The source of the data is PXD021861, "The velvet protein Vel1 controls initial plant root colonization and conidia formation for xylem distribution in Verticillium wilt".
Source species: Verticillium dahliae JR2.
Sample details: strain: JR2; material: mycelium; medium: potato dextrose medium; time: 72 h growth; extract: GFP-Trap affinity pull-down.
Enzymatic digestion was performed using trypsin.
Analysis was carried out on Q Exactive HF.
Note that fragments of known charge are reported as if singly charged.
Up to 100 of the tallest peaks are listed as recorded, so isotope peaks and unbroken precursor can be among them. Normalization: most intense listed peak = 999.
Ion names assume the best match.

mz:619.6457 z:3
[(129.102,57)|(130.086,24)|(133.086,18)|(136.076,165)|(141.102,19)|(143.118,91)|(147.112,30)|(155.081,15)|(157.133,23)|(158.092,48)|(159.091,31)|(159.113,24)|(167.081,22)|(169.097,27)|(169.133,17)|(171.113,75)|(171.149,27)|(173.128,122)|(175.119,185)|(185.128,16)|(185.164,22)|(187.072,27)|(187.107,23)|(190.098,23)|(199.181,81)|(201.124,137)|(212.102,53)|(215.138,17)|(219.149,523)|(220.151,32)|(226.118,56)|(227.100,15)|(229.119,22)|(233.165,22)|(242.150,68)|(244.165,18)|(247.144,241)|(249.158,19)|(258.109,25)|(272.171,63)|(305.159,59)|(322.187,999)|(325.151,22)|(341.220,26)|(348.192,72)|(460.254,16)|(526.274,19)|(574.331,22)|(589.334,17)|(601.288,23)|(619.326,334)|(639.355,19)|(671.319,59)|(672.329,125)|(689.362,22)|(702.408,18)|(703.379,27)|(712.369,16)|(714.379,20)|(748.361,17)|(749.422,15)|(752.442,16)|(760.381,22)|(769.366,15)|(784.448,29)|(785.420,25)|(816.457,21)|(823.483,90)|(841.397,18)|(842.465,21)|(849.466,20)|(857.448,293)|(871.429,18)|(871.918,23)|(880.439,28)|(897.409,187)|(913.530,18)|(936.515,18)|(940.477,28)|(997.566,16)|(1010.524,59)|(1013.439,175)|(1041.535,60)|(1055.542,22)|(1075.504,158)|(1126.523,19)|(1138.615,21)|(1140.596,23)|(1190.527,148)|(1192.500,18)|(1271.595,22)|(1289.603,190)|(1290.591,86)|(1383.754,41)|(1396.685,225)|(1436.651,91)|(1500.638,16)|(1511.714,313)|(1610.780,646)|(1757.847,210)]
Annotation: 175.119 (y1) | 322.187 (y2) | 671.319 (y5) | 897.409 (y7) | 1396.685 (y11) | 1511.714 (y12) | 1610.780 (y13) | 1757.847 (y14) | 247.144 (b2) | 158.092 (y1-NH3) | 305.159 (y2-NH3) | 219.149 (a2) | 187.072 (int(AD)) | 136.076 (Imm-Y) | 220.151 (a2 13C)
Proposed peptides:
1. VFVDTERLPEYADFR	0.99
Modified residues: none
Chemical formula: C85H125N21O26
Calculated mass: 1855.9105 Da
Precursor mass error: +2.6 ppm
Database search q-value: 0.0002
Residues whose order the peaks leave open: T5-L8, P9-E10, Y11-D13